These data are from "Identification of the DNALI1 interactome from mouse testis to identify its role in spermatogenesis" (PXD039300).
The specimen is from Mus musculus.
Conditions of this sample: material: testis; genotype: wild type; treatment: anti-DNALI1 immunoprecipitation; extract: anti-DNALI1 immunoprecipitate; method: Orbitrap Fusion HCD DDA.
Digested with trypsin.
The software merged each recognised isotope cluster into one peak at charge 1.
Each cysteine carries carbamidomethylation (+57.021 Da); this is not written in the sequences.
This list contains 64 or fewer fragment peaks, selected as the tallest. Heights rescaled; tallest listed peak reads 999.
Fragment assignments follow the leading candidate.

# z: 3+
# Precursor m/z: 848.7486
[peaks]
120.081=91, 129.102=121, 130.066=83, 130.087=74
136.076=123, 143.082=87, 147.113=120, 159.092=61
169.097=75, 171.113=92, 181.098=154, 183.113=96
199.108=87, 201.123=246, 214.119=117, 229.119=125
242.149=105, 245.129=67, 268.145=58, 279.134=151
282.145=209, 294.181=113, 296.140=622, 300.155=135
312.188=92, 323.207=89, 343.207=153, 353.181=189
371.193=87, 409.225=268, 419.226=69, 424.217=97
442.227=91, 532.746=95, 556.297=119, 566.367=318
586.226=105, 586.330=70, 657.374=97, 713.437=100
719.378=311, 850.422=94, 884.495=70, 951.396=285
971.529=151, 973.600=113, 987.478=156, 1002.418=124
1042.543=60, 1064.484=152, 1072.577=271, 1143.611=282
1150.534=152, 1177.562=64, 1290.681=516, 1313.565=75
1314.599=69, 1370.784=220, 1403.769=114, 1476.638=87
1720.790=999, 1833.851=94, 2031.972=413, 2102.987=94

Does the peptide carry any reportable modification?
No, there is none to report.

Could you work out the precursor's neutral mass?
Multiplying (m/z − 1.00728) by 3 gives a neutral mass of 2543.224 Da.

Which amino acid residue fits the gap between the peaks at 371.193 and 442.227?
The interval measures 71.034 and matches alanine (A), residue mass 71.037.

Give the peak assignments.
147.113 [y(1) +K], 268.145 [y(5)^2], 719.378 [y(7) +PS], 850.422 [y(8) +M], 987.478 [y(9) +H], 1150.534 [y(10) +Y], 1476.638 [y(12) +YY], 1720.790 [y(14) +PF], 1833.851 [y(15) +L], 2031.972 [y(17) +PT], 2102.987 [y(18) +A], 229.119 [b(2) +EV], 300.155 [b(3) +A], 371.193 [b(4) +A], 442.227 [b(5) +A], 129.102 [y(1)-18], 130.087 [y(1)-17], 282.145 [b(3)-18], 353.181 [b(4)-18], 424.217 [b(5)-18], 201.123 [a(2)], 214.119 [internal AAA], 242.149 [internal VAA], 120.081 [imm(F)], 136.076 [imm(Y)]

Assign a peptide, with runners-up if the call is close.
EVAAAAPTLPFYYYHMPSMTGVK
Probability correct: 99%

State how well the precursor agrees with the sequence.
The error is +0.4 ppm, given a calculated m/z of 848.7482.

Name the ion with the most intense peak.
m/z 1720.790: y(14), the last 14 residues (PFYYYHMPSMTGVK), charge 1+.